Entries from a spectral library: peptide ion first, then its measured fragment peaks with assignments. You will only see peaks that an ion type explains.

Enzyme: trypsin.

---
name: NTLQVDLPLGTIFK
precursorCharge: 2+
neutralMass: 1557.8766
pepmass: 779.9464
peak_list:
- [101.0703, 300, "imm Q"]
- [120.0806, 872, "imm F"]
- [188.1019, 334, "a2"]
- [216.0986, 841, "b2"]
- [311.1710, 319, "b3-H2O"]
- [329.1803, 250, "b3"]
- [565.3297, 185, "y5"]
- [775.4761, 1000, "y7"]
- [888.5530, 476, "y8"]
- [1003.5748, 773, "y9"]
- [1102.6497, 886, "y10"]
- [1213.6885, 349, "y11-NH3"]
- [1230.7123, 524, "y11"]
Posterior probability: 0.99

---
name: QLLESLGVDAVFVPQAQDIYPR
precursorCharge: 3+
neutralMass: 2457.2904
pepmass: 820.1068
peak_list:
- [102.0550, 41, "imm E"]
- [120.0806, 372, "imm F"]
- [175.1193, 46, "y1"]
- [297.1544, 29, "internal PQA"]
- [435.2355, 65, "y3"]
- [540.2429, 61, "internal PQAQD"]
- [548.3191, 77, "y4"]
- [663.3445, 52, "y5"]
- [791.3983, 59, "y6"]
- [862.4409, 169, "y7"]
- [955.5110, 94, "b9"]
- [1008.5350, 99, "b10-H2O"]
- [1026.5469, 228, "b10"]
- [1070.5258, 59, "y9-NH3"]
- [1087.5530, 1000, "y9"]
- [1125.6246, 67, "b11"]
- [1333.6903, 65, "y11"]
Posterior probability: 0.99

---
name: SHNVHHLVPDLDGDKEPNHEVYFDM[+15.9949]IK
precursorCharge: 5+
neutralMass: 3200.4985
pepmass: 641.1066
peak_list:
- [110.0711, 833, "imm H"]
- [120.0781, 112, "imm F"]
- [129.1019, 1000, "y1-H2O"]
- [136.0756, 149, "imm Y"]
- [225.0988, 324, "b2"]
- [438.2103, 123, "b4"]
- [441.1981, 196, "internal PDLD"]
- [575.2676, 258, "b5"]
- [605.3318, 97, "y5-CH4SO"]
- [669.3246, 281, "y5"]
- [712.3288, 448, "b6"]
- [825.4111, 129, "b7"]
- [832.3906, 435, "y6"]
- [867.4609, 211, "y7-CH4SO"]
- [896.4893, 150, "a8"]
- [924.4813, 894, "b8"]
- [931.4590, 410, "y7"]
- [1060.5067, 152, "y8"]
- [1408.6500, 224, "y11"]
- [1773.8365, 89, "y15-CH4SO"]
- [1837.8425, 149, "y15"]
- [1952.8766, 140, "y16"]
- [1987.9299, 127, "b18-NH3"]
- [2180.9854, 86, "y18"]
- [2214.0364, 200, "y19-CH4SO"]
- [2260.0337, 132, "y19-H2O"]
- [2271.0457, 679, "b20"]
- [2278.0427, 573, "y19"]
- [2627.2532, 117, "y22"]
Posterior probability: 0.99